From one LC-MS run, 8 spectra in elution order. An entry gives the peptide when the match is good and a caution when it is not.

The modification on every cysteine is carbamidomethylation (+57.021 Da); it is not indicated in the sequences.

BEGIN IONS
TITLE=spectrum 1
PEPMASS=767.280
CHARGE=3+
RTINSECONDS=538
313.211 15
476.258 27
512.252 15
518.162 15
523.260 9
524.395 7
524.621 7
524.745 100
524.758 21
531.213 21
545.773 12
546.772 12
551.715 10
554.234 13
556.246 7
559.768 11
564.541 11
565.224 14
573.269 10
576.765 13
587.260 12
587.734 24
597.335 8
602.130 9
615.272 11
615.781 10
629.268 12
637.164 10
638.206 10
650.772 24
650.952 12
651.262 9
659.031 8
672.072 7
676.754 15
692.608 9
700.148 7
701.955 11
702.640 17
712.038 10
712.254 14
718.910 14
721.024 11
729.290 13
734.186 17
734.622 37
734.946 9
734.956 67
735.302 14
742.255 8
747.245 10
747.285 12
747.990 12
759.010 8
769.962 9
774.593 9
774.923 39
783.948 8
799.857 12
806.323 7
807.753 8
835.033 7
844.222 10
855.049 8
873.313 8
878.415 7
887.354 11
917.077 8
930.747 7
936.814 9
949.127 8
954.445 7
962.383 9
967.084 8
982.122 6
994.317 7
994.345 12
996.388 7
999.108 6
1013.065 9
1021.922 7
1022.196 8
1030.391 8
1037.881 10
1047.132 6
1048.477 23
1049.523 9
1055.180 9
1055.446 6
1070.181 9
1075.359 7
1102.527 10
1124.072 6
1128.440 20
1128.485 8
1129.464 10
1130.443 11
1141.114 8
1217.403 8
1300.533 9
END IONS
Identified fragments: none
Shortlist: unknown

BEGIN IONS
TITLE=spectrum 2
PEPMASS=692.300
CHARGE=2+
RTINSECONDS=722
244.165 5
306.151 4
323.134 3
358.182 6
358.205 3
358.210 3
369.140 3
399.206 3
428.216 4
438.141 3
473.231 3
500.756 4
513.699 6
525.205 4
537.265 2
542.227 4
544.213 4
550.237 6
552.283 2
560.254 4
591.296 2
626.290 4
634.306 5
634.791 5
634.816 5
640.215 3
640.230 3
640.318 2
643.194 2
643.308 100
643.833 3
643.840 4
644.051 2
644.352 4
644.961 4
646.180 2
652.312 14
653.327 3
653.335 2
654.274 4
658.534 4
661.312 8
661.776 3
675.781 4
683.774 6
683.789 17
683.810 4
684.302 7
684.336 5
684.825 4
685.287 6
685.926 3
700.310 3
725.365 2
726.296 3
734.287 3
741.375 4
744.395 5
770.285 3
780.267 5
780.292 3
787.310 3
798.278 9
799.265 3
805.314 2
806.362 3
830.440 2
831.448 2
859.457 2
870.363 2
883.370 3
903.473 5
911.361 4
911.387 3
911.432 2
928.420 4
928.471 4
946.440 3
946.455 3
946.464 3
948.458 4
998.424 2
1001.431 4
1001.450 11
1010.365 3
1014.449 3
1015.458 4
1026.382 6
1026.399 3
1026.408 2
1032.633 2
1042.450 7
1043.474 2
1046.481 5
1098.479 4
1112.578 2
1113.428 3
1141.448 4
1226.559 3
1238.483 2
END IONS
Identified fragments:
| m/z | ion |
|---|---|
| 244.165 | y2+ +PK |
| 358.210 | y3+ +N |
| 473.231 | y4+ +D |
| 744.395 | y7+ +SAI |
| 946.455 | y9+ +SD |
| 1113.428 | y10+ +S[Phospho] |
| 438.141 | b3+ +RNS[Phospho] |
| 640.215 | b5+ +SD |
| 798.278 | b7+ +SA |
| 911.361 | b8+ +I |
| 1026.382 | b9+ +D |
| 513.699 | b9++ |
| 640.318 | y6-NH3+ |
| 1015.458 | y10-H3PO4+ |
| 542.227 | b5-H3PO4+ |
| 700.310 | b7-H3PO4+ |
| 780.267 | b7-H2O+ |
| 928.420 | b9-H3PO4+ |
| 1042.450 | b10-H3PO4+ |
| 770.285 | a7+ |
| 883.370 | a8+ |
| 643.308 | precursor-H3PO4++ |
| 683.789 | precursor-NH3++ |
Shortlist:
1. RNS[Phospho]SDSAIDNPK, 55%
2. RNSS[Phospho]DSAIDNPK, 40%

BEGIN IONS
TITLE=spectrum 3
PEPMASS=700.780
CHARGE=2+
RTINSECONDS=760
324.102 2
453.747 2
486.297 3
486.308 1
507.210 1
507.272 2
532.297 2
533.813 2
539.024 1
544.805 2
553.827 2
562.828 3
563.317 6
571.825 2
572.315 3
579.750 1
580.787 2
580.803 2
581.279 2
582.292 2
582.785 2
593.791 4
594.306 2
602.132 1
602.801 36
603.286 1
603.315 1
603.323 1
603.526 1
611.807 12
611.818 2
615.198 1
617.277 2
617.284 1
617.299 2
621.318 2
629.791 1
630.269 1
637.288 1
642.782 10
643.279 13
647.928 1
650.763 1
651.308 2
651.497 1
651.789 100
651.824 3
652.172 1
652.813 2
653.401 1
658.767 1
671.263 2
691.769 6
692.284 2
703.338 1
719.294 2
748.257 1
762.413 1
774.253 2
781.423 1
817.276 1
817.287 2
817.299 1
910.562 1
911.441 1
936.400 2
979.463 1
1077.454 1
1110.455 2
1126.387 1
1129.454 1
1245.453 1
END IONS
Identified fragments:
| m/z | ion |
|---|---|
| 486.308 | y4+ |
| 1077.454 | y8+ |
| 617.277 | y9++ +R |
| 324.102 | b2+ +S[Phospho]R |
| 748.257 | b5+ +S[Phospho]RT |
| 979.463 | y8-H3PO4+ |
| 817.276 | b6-H3PO4+ |
| 651.789 | precursor-H3PO4++ |
| 691.769 | precursor-H2O++ |
Shortlist:
1. S[Phospho]RS[Phospho]RTS[Phospho]PITR, 20%
2. S[Phospho]RSRT[Phospho]S[Phospho]PITR, 10%
3. something unlisted, 70%

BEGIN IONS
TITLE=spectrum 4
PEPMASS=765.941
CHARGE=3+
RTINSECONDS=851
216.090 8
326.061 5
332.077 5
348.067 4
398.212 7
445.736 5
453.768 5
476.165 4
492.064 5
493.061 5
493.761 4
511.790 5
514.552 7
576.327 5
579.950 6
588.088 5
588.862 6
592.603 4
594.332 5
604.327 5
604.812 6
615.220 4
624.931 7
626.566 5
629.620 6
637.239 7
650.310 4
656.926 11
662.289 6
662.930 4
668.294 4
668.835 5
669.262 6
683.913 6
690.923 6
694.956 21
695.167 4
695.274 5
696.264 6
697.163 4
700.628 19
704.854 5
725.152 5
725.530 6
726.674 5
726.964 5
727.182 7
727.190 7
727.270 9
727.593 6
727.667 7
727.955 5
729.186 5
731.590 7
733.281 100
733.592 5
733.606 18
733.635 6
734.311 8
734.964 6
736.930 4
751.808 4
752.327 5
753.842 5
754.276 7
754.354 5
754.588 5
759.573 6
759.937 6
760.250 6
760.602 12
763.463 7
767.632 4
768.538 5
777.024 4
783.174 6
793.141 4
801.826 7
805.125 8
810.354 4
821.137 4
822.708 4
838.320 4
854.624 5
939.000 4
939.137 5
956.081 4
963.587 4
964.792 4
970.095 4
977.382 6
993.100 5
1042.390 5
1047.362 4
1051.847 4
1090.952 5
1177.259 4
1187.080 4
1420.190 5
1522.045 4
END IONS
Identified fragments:
| m/z | ion |
|---|---|
| 594.332 | y6+ |
| 453.768 | y8++ +RR |
| 604.327 | y11++ +GED |
| 668.835 | y12++ +E |
| 752.327 | y13++ +S[Phospho] |
| 727.593 | y18+++ |
| 793.141 | b6+ |
| 695.167 | b6-H3PO4+ |
| 1177.259 | b10-H3PO4+ |
| 733.281 | precursor-H3PO4+++ |
| 759.937 | precursor-H2O+++ |
| 760.250 | precursor-NH3+++ |
Shortlist:
1. DNS[Phospho]NS[Phospho]DS[Phospho]EGEDRRPAGPPR, 60%
2. something unlisted, 40%

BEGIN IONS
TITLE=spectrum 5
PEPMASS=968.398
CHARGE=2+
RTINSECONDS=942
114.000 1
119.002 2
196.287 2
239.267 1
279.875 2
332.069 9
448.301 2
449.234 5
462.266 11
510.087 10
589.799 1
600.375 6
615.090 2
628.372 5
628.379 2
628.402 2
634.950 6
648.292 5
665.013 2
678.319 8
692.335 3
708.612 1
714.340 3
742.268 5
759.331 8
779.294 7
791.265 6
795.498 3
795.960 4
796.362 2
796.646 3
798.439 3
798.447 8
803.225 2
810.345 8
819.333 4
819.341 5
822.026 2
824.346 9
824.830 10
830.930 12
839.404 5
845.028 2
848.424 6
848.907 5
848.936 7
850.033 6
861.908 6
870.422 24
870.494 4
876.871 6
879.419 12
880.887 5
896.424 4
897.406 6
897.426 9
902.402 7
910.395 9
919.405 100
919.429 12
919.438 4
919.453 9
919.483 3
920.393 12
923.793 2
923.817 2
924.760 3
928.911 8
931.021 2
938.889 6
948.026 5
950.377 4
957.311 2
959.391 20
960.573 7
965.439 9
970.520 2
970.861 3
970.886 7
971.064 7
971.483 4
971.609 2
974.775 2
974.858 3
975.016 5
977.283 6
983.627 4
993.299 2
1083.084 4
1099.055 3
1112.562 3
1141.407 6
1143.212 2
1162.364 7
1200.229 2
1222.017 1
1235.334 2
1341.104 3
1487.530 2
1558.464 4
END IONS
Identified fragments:
| m/z | ion |
|---|---|
| 449.234 | y4+ |
| 1141.407 | y9+ |
| 824.830 | y13++ |
| 628.379 | b6+ |
| 896.424 | b8+ +S[Phospho]T |
| 1487.530 | b12+ |
| 819.341 | y14-H3PO4++ |
| 798.447 | b8-H3PO4+ |
| 965.439 | b9-H3PO4+ |
| 779.294 | b13-NH3++ |
| 919.405 | precursor-H3PO4++ |
| 959.391 | precursor-H2O++ |
Shortlist:
1. LSSLRAS[Phospho]TS[Phospho]KS[Phospho]ESSQK, 40%
2. LSSLRAST[Phospho]S[Phospho]KS[Phospho]ESSQK, 5%
3. LSS[Phospho]LRASTS[Phospho]KS[Phospho]ESSQK, 5%
4. something unlisted, 50%

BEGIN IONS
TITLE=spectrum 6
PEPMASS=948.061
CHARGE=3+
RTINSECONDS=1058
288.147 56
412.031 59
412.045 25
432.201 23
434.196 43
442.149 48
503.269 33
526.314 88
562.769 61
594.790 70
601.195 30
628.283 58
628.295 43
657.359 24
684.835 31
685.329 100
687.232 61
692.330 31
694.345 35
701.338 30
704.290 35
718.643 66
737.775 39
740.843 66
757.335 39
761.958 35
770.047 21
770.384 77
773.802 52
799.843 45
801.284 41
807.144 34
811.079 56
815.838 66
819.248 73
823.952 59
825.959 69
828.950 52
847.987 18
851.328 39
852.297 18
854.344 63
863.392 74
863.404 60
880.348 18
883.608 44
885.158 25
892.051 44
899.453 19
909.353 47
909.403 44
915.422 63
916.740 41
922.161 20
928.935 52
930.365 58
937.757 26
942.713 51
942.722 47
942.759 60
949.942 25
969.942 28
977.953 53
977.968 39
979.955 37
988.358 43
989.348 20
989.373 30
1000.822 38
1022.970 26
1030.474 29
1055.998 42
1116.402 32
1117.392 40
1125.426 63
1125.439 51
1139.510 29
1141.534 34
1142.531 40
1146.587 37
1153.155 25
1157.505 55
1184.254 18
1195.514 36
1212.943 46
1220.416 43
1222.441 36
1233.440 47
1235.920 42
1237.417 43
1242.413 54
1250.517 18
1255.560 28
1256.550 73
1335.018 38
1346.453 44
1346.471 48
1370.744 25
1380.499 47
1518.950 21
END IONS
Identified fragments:
| m/z | ion |
|---|---|
| 432.201 | y3+ +PCR |
| 989.348 | y8+ |
| 1117.392 | y9+ +Q |
| 1346.471 | y11+ +DN |
| 737.775 | y12++ +Q |
| 851.328 | y14++ +NL |
| 526.314 | b4+ |
| 770.384 | b6+ +ED |
| 1141.534 | b9+ +QEN |
| 1255.560 | b10+ +N |
| 628.283 | b10++ |
| 684.835 | b11++ +L |
| 863.392 | b14++ +QDN |
| 977.953 | b16++ +QT |
| 1335.018 | y22-NH3++ |
| 1142.531 | b9+ M+1 |
Shortlist:
1. RQLQEDQENNLQDNQTS[Phospho]N[Deamidated]SSPCR, 20%
2. RQLQEDQENNLQDN[Deamidated]QTS[Phospho]NSSPCR, 15%
3. RQLQEDQENNLQDNQTSNSS[Phospho]PCR as its M+1 isotope, 5%
4. RQLQEDQENNLQDNQ[Deamidated]TS[Phospho]NSSPCR, 5%
5. something unlisted, 55%

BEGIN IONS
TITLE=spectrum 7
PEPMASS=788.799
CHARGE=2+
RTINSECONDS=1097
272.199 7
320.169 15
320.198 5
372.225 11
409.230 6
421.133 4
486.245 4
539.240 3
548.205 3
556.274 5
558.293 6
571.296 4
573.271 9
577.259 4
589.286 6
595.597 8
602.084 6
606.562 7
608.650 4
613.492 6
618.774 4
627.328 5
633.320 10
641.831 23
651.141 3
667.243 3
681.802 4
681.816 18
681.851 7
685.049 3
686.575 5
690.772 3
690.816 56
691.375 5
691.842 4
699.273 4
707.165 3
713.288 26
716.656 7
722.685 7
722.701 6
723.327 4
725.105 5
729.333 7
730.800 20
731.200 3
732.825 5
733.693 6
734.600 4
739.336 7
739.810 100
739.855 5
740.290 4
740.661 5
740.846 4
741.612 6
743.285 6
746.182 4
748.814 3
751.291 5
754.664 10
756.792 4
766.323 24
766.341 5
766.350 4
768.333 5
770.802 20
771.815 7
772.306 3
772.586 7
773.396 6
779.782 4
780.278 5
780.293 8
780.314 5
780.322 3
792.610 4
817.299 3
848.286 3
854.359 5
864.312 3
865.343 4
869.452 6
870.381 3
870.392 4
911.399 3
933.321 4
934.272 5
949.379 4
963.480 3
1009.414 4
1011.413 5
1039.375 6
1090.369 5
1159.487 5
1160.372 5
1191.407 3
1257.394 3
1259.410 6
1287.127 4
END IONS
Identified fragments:
| m/z | ion |
|---|---|
| 372.225 | y3+ +PQK |
| 713.288 | y6+ +SSS[Phospho] |
| 1160.372 | y9+ +S[Phospho]S[Phospho]I |
| 320.169 | b2+ +RY |
| 864.312 | b6+ |
| 486.245 | b4-H3PO4+ |
| 766.323 | b6-H3PO4+ |
| 933.321 | b7-H2O+ |
| 739.810 | precursor-H3PO4++ |
| 779.782 | precursor-H2O++ |
| 780.278 | precursor-NH3++ |
Shortlist:
1. RYPS[Phospho]S[Phospho]ISSS[Phospho]PQK, 45%
2. RYPS[Phospho]S[Phospho]IS[Phospho]SSPQK, 15%
3. RYPS[Phospho]S[Phospho]ISS[Phospho]SPQK, 15%
4. RYPS[Phospho]SISS[Phospho]S[Phospho]PQK, 5%
5. something unlisted, 20%

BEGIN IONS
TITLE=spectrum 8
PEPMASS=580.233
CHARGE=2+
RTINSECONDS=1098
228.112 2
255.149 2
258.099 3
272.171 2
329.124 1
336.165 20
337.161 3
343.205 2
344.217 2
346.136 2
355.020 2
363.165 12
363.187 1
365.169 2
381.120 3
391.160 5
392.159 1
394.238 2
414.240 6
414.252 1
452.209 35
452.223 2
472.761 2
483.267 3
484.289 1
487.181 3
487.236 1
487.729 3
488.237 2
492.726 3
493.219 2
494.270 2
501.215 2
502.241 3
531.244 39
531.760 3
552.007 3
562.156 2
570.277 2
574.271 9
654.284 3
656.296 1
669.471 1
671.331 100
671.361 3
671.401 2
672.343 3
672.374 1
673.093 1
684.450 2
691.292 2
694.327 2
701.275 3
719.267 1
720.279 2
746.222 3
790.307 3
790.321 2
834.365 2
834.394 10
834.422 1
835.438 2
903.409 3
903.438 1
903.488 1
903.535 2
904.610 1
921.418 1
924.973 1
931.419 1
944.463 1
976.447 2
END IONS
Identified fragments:
| m/z | ion |
|---|---|
| 272.171 | y2+ +PR |
| 343.205 | y3+ +A |
| 414.240 | y4+ +A |
| 574.271 | y5+ +C |
| 671.331 | y6+ +P |
| 336.165 | y6++ |
| 834.394 | y7+ +Y |
| 746.222 | b6+ |
| 255.149 | y2-NH3+ |
| 903.409 | y8-H3PO4+ |
| 452.209 | y8-H3PO4++ |
| 487.729 | y9-H3PO4++ |
| 391.160 | b4-H3PO4+ |
| 719.267 | b7-H3PO4+ |
| 790.321 | b8-H3PO4+ |
| 531.244 | precursor-H3PO4++ |
| 329.124 | int PCA |
Shortlist:
1. SAS[Phospho]YPCAAPR, 70%
2. S[Phospho]ASYPCAAPR, 30%

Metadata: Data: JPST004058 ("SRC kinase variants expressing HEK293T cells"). Organism(s): Homo sapiens. Recorded for this sample: strain: HEK293T; material: cell lysate; extract: TiO2 phosphopeptide enrichment. Digestion of the proteins employed trypsin.